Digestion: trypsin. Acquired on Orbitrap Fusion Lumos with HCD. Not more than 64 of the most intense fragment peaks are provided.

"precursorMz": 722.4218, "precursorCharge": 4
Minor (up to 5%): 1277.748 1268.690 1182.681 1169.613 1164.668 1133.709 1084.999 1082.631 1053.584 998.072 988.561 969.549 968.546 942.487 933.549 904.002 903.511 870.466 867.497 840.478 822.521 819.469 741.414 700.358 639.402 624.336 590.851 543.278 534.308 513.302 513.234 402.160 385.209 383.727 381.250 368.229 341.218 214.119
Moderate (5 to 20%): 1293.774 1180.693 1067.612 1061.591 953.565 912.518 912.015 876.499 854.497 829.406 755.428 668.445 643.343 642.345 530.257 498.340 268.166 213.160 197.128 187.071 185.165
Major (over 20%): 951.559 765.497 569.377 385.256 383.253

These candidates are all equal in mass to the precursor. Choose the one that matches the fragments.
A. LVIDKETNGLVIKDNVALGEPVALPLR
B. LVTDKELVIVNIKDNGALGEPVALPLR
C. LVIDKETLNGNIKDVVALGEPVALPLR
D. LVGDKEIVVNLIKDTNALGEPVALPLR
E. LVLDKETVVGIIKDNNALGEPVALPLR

LVGDKEIVVNLIKDTNALGEPVALPLR, listed as D.

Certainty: 0.99
Fragment annotation:
385.256 → y3
498.340 → y4
569.377 → y5
668.445 → y6
765.497 → y7
383.253 → y7^2
951.559 → y9
213.160 → b2
385.209 → b4
513.302 → b5
642.345 → b6
755.428 → b7
854.497 → b8
953.565 → b9
1067.612 → b10
534.308 → b10^2
1180.693 → b11
590.851 → b11^2
1293.774 → b12
819.469 → b15^2
876.499 → b16^2
912.015 → b17^2
1061.591 → b20^2
368.229 → y3-NH3
933.549 → y9-H2O
624.336 → b6-H2O
867.497 → b16-H2O^2
903.511 → b17-NH3^2
988.561 → b19-NH3^2
185.165 → a2
187.071 → internal GE
197.128 → internal PV
214.119 → internal VN
268.166 → internal PVA
341.218 → internal NLI
381.250 → internal PVAL
402.160 → internal DTNA
912.518 → b17^2 M+1